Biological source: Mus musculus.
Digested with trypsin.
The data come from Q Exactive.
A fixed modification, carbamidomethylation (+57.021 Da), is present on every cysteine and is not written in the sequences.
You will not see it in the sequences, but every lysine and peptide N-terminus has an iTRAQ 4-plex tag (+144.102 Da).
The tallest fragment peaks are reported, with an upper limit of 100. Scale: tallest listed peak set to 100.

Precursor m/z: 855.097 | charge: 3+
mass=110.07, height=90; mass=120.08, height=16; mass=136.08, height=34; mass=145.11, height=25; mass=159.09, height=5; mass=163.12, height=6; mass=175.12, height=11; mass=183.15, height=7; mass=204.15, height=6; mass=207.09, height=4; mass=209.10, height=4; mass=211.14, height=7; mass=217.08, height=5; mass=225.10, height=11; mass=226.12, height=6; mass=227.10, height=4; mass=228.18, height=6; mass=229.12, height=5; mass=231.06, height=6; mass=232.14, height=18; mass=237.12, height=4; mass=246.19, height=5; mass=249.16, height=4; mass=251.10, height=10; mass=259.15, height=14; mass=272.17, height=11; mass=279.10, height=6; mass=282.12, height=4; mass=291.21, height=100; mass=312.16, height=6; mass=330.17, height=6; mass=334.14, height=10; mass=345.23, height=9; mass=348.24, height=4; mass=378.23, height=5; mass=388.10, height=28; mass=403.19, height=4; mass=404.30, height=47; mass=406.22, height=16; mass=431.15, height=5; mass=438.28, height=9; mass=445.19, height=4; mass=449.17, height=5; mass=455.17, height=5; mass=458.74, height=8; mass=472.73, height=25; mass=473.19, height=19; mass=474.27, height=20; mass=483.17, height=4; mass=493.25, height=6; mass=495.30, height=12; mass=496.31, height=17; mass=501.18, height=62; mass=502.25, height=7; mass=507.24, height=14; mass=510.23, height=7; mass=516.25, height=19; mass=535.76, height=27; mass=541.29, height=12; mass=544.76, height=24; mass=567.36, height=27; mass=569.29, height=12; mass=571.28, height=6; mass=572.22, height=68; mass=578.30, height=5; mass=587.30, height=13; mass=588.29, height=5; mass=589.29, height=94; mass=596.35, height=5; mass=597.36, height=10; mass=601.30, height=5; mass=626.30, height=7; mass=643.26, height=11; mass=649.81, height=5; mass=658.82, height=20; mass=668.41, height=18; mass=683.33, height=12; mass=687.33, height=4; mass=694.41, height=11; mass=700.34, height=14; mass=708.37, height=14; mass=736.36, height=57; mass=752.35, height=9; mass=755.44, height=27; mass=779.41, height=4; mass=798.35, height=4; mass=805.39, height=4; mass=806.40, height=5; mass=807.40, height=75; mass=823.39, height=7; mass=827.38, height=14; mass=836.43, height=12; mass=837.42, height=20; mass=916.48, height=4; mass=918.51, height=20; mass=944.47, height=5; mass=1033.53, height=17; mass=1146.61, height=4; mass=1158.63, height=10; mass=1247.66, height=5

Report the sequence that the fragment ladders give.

For precursor m/z 855.097 and charge 3+: neutral mass 2562.269 Da.

Beginning at water plus a proton (19.018), read the y ions from the C-terminus:
y1 291.21: +272.19 = K(+144.10)
y2 404.30: +113.09 = L/I
y3 567.36: +163.06 = Y
y4 668.41: +101.05 = T
y5 755.44: +87.03 = S
y6 918.51: +163.07 = Y
y7 1033.53: +115.02 = D
y8 1146.61: +113.08 = L/I
y9 1247.66: +101.05 = T
What remains between the final y ion and the whole peptide (MH+)? 1315.62 = an unread stretch

Reading the b ions from the N-terminus, with a proton (1.007) as the start:
b1 232.14: +231.13 = S with the terminal +144.10
b2 345.23: +113.09 = L/I
b3 474.27: +129.04 = E
b4 589.29: +115.02 = D
b5 736.36: +147.07 = F
b6 807.40: +71.04 = A

Given the precursor mass, the b ion at 807.40 and the y ion at 1247.66 break bonds that are 509.22 apart: an unread stretch

From these steps alone: SLEDFA[gap 509.22]TLDYSTYLK. Any L could be I.

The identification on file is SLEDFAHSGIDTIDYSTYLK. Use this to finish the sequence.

- HSGID: calculated 509.223, observed 509.22
Whole peptide: calculated 2562.273 Da, measured 2562.269.

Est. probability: 0.99
Matched peaks: 110.07 [H immonium], 120.08 [F immonium], 136.08 [Y immonium], 145.11 [whole tag], 204.15 [a1], 207.09 [HS-H2O internal], 209.10 [AH internal], 217.08 [DT internal], 225.10 [HS internal], 229.12 [ID internal], 232.14 [b1], 251.10 [YS internal], 279.10 [DY internal], 282.12 [HSG internal], 291.21 [y1], 312.16 [IDT-H2O internal], 330.17 [IDT internal], 334.14 [DFA internal], 345.23 [b2], 378.23 [y5^2], 404.30 [y2], 445.19 [DTID internal], 472.73 [b7^2], 474.27 [b3], 507.24 [b8-H2O^2], 516.25 [b8^2], 535.76 [b9-H2O^2], 544.76 [b9^2], 567.36 [y3], 571.28 [b4-H2O], 589.29 [b4], 601.30 [b10^2], 649.81 [b11-H2O^2], 658.82 [b11^2], 668.41 [y4], 700.34 [b12-H2O^2], 708.37 [a5], 736.36 [b5], 755.44 [y5], 779.41 [a6], 807.40 [b6], 823.39 [b14^2], 918.51 [y6], 1033.53 [y7], 1146.61 [y8], 1247.66 [y9]